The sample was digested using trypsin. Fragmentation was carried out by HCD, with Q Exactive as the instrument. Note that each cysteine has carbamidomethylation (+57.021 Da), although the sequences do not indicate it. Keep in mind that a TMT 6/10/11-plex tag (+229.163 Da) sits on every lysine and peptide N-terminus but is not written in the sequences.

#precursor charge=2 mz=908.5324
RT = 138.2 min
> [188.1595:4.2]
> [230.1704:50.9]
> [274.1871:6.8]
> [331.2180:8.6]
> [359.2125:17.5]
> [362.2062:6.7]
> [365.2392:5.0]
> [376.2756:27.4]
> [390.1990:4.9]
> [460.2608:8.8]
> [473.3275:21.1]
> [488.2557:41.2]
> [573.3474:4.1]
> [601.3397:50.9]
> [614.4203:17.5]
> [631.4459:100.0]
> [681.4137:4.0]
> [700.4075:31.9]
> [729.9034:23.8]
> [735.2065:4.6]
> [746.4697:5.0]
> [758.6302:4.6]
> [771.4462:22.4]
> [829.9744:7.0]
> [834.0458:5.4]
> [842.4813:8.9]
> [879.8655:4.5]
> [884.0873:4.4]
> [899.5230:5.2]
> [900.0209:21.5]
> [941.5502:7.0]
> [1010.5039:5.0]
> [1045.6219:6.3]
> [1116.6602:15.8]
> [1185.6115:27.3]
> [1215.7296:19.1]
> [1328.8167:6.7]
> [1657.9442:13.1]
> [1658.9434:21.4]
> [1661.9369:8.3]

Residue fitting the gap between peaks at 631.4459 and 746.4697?
That is a gap of 115.0238, so it matches aspartate (D) (residue mass 115.0269).

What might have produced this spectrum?
EELVAAVEDVRK [99%]

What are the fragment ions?
631.4459 y3; 601.3397 b3; 230.1704 intact tag; 488.2557 b2; 700.4075 b4; 376.2756 y1; 1185.6115 b9; 771.4462 b5; 900.0209 prec-NH3++; 1215.7296 y9; 614.4203 y3-NH3; 359.2125 b1; 1116.6602 y8; 842.4813 b6; 460.2608 a2; 331.2180 a1; 941.5502 b7; 1328.8167 y10; 1045.6219 y7; 899.5230 prec-H2O++; 746.4697 y4; 573.3474 a3